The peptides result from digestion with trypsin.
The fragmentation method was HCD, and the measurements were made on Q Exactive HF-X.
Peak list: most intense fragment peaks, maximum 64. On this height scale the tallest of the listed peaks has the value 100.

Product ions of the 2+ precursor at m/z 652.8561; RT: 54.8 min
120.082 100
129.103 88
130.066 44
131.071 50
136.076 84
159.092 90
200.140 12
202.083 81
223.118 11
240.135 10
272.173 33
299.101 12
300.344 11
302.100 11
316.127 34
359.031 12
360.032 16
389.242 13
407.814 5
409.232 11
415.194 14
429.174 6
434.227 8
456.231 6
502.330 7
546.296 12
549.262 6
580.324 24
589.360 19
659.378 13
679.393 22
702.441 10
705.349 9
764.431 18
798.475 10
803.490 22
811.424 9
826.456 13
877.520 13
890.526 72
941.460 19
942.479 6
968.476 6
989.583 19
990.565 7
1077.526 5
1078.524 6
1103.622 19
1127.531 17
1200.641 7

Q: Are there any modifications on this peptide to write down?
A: No, there is none to report.

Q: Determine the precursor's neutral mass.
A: In daltons, 1303.698, from (m/z − 1.00728) × 2.

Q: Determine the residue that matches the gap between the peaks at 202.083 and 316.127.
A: The peaks are 114.044 apart, matching asparagine (N) with residue mass 114.043.

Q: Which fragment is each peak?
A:
y1-H2O: 129.103
b2: 202.083
b3-NH3: 299.101
b3: 316.127
y3: 389.242
b4: 415.194
y4: 502.330
y5: 589.360
y6: 702.441
y7: 803.490
y8: 890.526
y9: 989.583
y10: 1103.622

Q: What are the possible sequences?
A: NSNVSTLSLLEK (almost certain, 99%)

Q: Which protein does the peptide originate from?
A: Histone chaperone domain-containing protein (PF3D7_1140200, Q8IHW3), residues 144 to 155.

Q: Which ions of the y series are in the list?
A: y3, y4, y5, y6, y7, y8, y9 and y10.

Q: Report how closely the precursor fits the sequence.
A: -0.5 ppm, based on a calculated m/z of 652.8564.